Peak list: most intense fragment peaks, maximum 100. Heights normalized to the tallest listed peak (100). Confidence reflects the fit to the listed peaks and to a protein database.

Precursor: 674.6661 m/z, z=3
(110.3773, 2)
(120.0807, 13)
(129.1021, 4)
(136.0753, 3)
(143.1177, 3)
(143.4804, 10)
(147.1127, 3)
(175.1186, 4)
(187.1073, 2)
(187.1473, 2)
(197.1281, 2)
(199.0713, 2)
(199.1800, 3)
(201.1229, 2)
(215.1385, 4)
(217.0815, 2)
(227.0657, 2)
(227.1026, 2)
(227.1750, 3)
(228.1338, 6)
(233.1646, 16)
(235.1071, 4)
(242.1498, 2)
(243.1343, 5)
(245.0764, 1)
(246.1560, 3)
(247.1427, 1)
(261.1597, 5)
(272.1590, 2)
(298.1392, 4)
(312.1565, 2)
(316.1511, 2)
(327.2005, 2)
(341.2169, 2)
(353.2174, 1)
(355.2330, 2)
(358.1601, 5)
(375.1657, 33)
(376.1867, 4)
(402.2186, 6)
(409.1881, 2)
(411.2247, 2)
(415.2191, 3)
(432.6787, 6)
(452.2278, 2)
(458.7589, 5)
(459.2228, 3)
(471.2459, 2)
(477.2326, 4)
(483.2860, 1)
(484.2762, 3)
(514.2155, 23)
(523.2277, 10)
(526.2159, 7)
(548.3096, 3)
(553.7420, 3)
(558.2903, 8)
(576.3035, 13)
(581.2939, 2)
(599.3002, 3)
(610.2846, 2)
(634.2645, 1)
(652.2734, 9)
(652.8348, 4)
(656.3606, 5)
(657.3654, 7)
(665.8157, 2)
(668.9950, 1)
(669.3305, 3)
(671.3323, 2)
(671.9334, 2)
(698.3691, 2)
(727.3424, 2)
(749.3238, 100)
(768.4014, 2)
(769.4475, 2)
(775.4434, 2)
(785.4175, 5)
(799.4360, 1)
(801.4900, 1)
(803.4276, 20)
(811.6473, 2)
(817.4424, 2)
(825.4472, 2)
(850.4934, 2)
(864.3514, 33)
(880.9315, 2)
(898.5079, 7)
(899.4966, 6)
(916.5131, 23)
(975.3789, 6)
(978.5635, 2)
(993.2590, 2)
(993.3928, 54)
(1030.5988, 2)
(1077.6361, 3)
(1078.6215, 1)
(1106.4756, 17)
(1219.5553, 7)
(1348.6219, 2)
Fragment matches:
y1 175.1186
y2 246.1560
y3 409.1881
y4 523.2277
y5 652.2734
y6 749.3238
y6^2+ 375.1657
y7 864.3514
y7^2+ 432.6787
y8 993.3928
y9 1106.4756
y9^2+ 553.7420
y10 1219.5553
y10^2+ 610.2846
b2 261.1597
b3 376.1867
b4 477.2326
b5 576.3035
b7 803.4276
b8 916.5131
y5-H2O 634.2645
y8-H2O 975.3789
b4-H2O 459.2228
b5-H2O 558.2903
b6-H2O 657.3654
b7-H2O 785.4175
b8-H2O 898.5079
a2 233.1646
a5 548.3096
parent-NH3^3+ 668.9950
internal DT-H2O 199.0713
internal LL-CO 199.1800
internal TV 201.1229
internal LE-CO 215.1385
internal DT 217.0815
internal ED-H2O 227.0657
internal PE 227.1026
internal LL 227.1750
internal VQ 228.1338
internal QL 242.1498
internal LE 243.1343
internal ED 245.0764
internal DTV-H2O 298.1392
internal DTV 316.1511
internal VVQ 327.2005
internal VQL 341.2169
internal QLL 355.2330
internal LED 358.1601
internal DTVV 415.2191
internal LLED 471.2459
internal QLLE 484.2762
imm. F 120.0807
parent-NH3^3+ 13C 669.3305
Possible peptides:
1. FLDTVVQLLEDPENM(+31.99)AR (prob. 90%)
PTMs: dioxidation on M15 | Molecular formula: C87H140N22O31S | Theoretical neutral mass: 2020.9776 Da | Bond coverage: 14 of 16 | From protein: Condensin complex subunit 1 (dpy-28, Q9U2M1) | Location: 248-264 | Residues whose order the peaks leave open: F1-L2, V6-Q7

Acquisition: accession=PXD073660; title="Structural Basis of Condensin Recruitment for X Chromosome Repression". The analysed material came from Caenorhabditis elegans. Recombinant proteins cross-linked with 0.5 mM BS3, cross-linked bands excised from SDS-PAGE, in-gel trypsin digest; Vanquish Neo with 50 cm µPAC Neo column, 60 min gradient; Orbitrap Ascend DDA, stepped HCD. The sample: treatment: BS3 cross-linking; dose: 0.5 mM BS3; extract: in-gel trypsin digest of cross-linked bands. Protease for the digest: trypsin. Instrument of acquisition: Orbitrap Ascend.